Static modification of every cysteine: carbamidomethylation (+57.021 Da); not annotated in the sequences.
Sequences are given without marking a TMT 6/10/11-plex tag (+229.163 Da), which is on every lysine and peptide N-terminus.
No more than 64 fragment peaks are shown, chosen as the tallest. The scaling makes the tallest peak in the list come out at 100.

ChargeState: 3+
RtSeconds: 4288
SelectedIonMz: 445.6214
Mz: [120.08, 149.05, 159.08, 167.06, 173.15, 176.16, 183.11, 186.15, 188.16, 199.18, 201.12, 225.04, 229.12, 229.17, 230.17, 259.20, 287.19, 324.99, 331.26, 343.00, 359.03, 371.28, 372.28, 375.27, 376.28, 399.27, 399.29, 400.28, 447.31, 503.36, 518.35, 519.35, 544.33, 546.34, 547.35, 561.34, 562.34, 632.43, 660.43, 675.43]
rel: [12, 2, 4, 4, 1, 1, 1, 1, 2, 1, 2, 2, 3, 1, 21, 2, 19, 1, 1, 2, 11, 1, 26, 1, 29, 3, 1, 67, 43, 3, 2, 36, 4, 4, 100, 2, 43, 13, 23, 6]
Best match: GLFIIDAK
Estimated probability: 99%
Other candidates: none found
Modified residues: only the fixed ones
Share of listed intensity explained: 90%
Taxon: Mus musculus
Precursor neutral mass: 1333.842 Da
Order not shown by the fragments: none
Annotated peaks:
b3	547.35
b2	400.28
y3	562.34
y2	447.31
a3	519.35
y1	376.28
a2	372.28
b4	660.43
cleaved tag	230.17
b1	287.19
a4	632.43
imm. F	120.08
y4	675.43
y3-H2O	544.33
int(ID)	229.12
int(ID-CO)	201.12
a1	259.20

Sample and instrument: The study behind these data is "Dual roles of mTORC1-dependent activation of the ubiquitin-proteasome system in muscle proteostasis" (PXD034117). The sample derives from Mus musculus. Conditions of this sample: material: skeletal muscle. Protease: trypsin. MS instrument: Q Exactive HF.